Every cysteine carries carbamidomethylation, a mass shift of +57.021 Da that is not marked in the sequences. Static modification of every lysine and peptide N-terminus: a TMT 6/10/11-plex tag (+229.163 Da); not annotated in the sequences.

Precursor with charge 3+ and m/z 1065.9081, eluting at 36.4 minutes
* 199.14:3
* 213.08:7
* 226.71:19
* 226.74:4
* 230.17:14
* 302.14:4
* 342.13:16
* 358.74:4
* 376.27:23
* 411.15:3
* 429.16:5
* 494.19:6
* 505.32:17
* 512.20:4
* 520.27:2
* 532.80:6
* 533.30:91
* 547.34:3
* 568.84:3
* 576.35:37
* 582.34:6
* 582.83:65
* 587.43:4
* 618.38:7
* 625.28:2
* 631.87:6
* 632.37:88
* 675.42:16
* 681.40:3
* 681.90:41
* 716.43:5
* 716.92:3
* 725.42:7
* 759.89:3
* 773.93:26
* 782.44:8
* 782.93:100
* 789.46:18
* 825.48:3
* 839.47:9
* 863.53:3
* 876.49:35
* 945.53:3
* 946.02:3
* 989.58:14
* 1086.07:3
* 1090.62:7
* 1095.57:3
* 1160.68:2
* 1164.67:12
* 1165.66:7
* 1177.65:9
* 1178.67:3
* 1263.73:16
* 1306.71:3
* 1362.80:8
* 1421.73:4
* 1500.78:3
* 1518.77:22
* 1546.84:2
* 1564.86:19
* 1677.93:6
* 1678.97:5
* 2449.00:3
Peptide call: KEFSDVVVSDLPDESTLSNVAEK 0.99
Molecular formula: C132[13C]12H234N29[15N]3O48
Monoisotopic mass: 3194.7167 Da
Error: -4.4 ppm
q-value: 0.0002
Neutral mass: 3194.702 Da
Order taken from the database: S4-D5
Assignments: VV internal at 199.14; PD internal at 213.08; intact tag at 230.17; SDV internal at 302.14; PDE internal at 342.13; b2++ at 358.74; y1+ at 376.27; PDES internal at 429.16; y2+ at 505.32; b5++ at 533.30; y3+ at 576.35; b6++ at 582.83; b1+ at 587.43; b7++ at 632.37; y4+ at 675.42; b8++ at 681.90; b9++ at 725.42; y12++ at 759.89; b10-H2O++ at 773.93; b10++ at 782.93; y5+ at 789.46; b11++ at 839.47; b3+ at 863.53; y6+ at 876.49; y7+ at 989.58; y8+ at 1090.62; b16-NH3++ at 1095.57; b6+ at 1164.67; b6+ iso1 at 1165.66; y9+ at 1177.65; b7+ at 1263.73; y10+ at 1306.71; b8+ at 1362.80; y11+ at 1421.73; y12-H2O+ at 1500.78; y12+ at 1518.77; b10-H2O+ at 1546.84; b10+ at 1564.86; b11+ at 1677.93

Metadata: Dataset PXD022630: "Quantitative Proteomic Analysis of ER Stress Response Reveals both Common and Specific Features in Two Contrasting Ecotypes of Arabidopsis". This one is from Arabidopsis thaliana. The sample: material: whole seedlings. The proteins underwent trypsin digestion. Note that the data were acquired on Q Exactive with HCD fragmentation.